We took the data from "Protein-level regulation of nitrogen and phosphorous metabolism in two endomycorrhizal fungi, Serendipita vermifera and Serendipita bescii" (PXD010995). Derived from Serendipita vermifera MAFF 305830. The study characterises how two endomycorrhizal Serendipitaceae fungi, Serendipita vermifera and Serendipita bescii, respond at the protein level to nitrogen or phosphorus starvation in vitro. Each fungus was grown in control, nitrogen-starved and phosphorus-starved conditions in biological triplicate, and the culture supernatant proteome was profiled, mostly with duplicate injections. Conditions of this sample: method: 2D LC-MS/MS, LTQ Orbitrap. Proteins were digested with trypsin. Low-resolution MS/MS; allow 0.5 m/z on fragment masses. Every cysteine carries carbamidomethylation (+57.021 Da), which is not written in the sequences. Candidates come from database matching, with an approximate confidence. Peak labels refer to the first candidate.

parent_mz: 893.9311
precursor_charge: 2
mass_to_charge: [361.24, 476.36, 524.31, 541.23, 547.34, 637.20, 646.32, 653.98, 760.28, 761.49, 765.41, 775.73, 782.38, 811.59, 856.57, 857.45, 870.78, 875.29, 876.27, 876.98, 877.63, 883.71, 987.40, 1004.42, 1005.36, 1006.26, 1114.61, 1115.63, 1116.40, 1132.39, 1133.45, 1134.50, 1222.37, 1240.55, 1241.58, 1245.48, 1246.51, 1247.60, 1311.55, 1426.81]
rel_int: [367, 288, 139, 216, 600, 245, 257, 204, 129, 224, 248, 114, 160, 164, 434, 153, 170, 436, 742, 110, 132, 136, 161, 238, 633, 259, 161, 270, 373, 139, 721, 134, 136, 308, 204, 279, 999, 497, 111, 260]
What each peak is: y3 = 361.24, y4 = 476.36, b5-NH3 = 524.31, b5 = 541.23, y5 = 547.34, b6-NH3 = 637.20, y6 = 646.32, y7 = 761.49, b7-NH3 = 765.41, b7 = 782.38, y8 = 876.27, y9-H2O = 987.40, y9 = 1005.36, y9 iso1 = 1006.26, y10 = 1133.45, y10 iso1 = 1134.50, b11 = 1240.55, b11 iso1 = 1241.58, y11 = 1246.51, y11 iso1 = 1247.60, b12 = 1311.55, b13 = 1426.81
Candidate: LVDNVLQEDN(deam)VADGER, probable, 85%
Modifications: deamidation on N10
Formula: C73H119N21O31
Calculated monoisotopic mass: 1785.8381 Da
Bonds covered: 9 of 15
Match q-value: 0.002
Protein match: Ricin B lectin domain-containing protein (M408DRAFT_328562, A0A0C2XL12)
Protein positions: 67-82
Precursor neutral mass: 1785.848 Da
Order taken from the database: L1-V5, G14-R16